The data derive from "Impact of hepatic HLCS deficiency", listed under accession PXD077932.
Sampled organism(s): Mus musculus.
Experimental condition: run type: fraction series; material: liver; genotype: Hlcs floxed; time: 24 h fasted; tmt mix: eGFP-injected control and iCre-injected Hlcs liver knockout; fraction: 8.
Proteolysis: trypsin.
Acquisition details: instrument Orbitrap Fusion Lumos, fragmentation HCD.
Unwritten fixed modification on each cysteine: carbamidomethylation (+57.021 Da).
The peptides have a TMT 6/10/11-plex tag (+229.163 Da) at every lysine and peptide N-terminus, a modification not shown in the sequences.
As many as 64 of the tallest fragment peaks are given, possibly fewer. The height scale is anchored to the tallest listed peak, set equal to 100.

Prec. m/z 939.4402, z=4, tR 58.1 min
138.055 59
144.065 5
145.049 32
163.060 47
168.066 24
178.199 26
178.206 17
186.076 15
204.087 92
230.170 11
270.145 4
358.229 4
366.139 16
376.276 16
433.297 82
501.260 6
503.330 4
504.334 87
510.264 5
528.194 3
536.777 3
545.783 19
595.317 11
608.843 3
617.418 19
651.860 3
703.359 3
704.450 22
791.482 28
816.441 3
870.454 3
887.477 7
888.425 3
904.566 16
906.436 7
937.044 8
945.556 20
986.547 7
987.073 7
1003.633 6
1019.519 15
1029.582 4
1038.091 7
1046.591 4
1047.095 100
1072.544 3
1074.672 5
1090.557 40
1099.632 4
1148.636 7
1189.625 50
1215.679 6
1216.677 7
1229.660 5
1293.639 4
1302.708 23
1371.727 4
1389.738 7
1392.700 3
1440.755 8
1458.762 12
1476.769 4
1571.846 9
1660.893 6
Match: QSN(HexNAc2Hex9)GSIAVISSLAGK
Chance of being right: 90%
Modifications: an N-glycan of composition HexNAc2Hex9 on N3
Formula: C146[13C]8H262N22[15N]2O81
Monoisotopic mass: 3753.7329 Da
Precursor mass error: -0.3 ppm
Protein match: 11-beta-hydroxysteroid dehydrogenase 1 (Hsd11b1, P50172)
Organism: Mus musculus
Order not shown by the fragments: S2-S5
Peak annotations:
y1 376.276
y2 433.297
y3 504.334
y4 617.418
y5 704.450
y6 791.482
y7 904.566
y8 1003.633
y9 1074.672
b1 358.229
b5 703.359
b6 816.441
b7 887.477
b8 986.547
b9 1099.632
b7-NH3 870.454
HexNAc fragment oxonium 138.055
HexNAc fragment oxonium 144.065
HexNAc-2H2O oxonium 168.066
HexNAc-H2O oxonium 186.076
HexNAc oxonium 204.087
HexHexNAc oxonium 366.139
Hex2HexNAc oxonium 528.194
Y0^2+ 945.556
Y1^2+ 1047.095
Y2^2+ 1148.636
Y3^2+ 1229.660
whole tag 230.170